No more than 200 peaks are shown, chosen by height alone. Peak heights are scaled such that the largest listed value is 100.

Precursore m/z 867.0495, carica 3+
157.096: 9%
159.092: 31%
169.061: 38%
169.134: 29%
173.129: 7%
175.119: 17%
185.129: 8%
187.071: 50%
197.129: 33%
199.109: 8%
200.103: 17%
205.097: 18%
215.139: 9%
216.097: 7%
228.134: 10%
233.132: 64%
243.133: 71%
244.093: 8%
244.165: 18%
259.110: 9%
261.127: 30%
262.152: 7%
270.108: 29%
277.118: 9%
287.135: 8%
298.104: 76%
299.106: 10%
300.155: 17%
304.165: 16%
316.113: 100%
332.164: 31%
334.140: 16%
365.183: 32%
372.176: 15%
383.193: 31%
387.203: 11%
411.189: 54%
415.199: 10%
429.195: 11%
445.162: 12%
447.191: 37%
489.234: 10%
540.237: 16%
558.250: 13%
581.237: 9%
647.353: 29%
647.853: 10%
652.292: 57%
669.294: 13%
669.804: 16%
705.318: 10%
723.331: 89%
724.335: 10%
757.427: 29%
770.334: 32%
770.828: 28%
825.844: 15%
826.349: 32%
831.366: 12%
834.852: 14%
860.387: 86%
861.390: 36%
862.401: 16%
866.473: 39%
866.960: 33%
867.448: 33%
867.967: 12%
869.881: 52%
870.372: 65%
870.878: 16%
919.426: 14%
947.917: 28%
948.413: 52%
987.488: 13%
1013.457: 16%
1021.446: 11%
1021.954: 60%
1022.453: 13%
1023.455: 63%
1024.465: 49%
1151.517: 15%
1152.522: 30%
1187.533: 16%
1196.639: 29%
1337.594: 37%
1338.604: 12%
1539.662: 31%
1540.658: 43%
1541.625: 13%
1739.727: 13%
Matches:
1. EGELEFGVAQSDWQYHAYN[Ammonia-loss]GTSK (prob. 65%)
Neutral mass: 2598.127 Da
Fragment matches: y(5) 489.234, y(6) +Y 652.292, y(7) +A 723.331, y(8) +H 860.387, y(9) +Y 1023.455, y(10) +Q 1151.517, y(11) +W 1337.594, y(11)^2 669.294, y(13) +SD 1539.662, y(13)^2 770.334, y(15)^2 +AQ 869.881, y(16)^2 +V 919.426, y(17)^2 +G 947.917, y(18)^2 +F 1021.446, b(2) +EG 187.071, b(3) +E 316.113, b(4) +L 429.195, b(5) +E 558.250, b(6) +F 705.318, b(15) 1739.727, y(3)-H2O^2 159.092, y(14)-NH3^2 825.844, b(2)-H2O 169.061, b(3)-H2O 298.104, b(4)-H2O 411.189, b(5)-H2O 540.237, internal GV 157.096, internal AQ 200.103, internal FG 205.097, internal EL-CO 215.139, internal QS 216.097, internal GVA 228.134, internal EL 243.133, internal EF-H2O 259.110, internal EF 277.118, internal AQS 287.135, internal GEL 300.155, internal FGV 304.165, internal EFG 334.140, internal ELE 372.176, b(3)-H2O isotope 299.106, y(7) isotope 724.335, y(8) isotope 861.390, y(8) 2nd isotope 862.401, y(17)^2 isotope 948.413, y(9) isotope 1024.465, y(11) isotope 1338.604, y(13) isotope 1540.658

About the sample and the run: Species listed for the study: Alteromonas macleodii and Ruegeria pomeroyi DSS-3. The sample: strain: DSS-3; material: cells; medium: acetate. Proteolytic enzyme: trypsin. MS instrument: Orbitrap Fusion.